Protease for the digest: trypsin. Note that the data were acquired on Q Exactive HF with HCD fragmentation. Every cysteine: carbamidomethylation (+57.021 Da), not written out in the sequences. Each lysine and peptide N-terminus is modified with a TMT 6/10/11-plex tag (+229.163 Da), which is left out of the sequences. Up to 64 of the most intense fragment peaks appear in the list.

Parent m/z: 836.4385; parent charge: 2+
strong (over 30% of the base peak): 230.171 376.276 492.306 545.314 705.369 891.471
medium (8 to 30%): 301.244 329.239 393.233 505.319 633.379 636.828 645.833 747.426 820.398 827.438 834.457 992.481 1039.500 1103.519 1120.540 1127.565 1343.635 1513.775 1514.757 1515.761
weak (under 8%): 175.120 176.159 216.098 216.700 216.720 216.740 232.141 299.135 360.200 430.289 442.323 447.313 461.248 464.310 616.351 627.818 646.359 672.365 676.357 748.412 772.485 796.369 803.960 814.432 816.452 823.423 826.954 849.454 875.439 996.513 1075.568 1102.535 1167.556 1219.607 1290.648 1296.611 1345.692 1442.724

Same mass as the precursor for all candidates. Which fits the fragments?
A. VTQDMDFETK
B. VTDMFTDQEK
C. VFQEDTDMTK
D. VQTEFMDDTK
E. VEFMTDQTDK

Option B: VTDMFTDQEK.

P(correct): 0.99
Marked peaks: intact tag (230.171) | b3 (545.314) | y1 (376.276) | y3 (633.379) | b1 (329.239) | b7 (1039.500) | a1 (301.244) | y7 (1127.565) | y9 (1343.635) | precursor-H2O 2+ (827.438) | y2 (505.319) | y6 (996.513) | y4 (748.412) | y5 (849.454) | b5 (823.423) | b4 (676.357) | b9 (1296.611) | b2 (430.289) | b8 (1167.556) | y3-NH3 (616.351)
Probably co-isolated: YVPGTSGPSNTVQTADPFTGAGR, 3+, precursor 837.09. Ions: y1 (175.120) | y2 (232.141) | y4 (360.200) | y5 (461.248) | b2 (492.306) | y7 (705.369) | b5 (747.426) | y8 (820.398) | b6 (834.457) | y10 (992.481) | b9 (1075.568) | y11 (1120.540) | y12 (1219.607) | b11 (1290.648)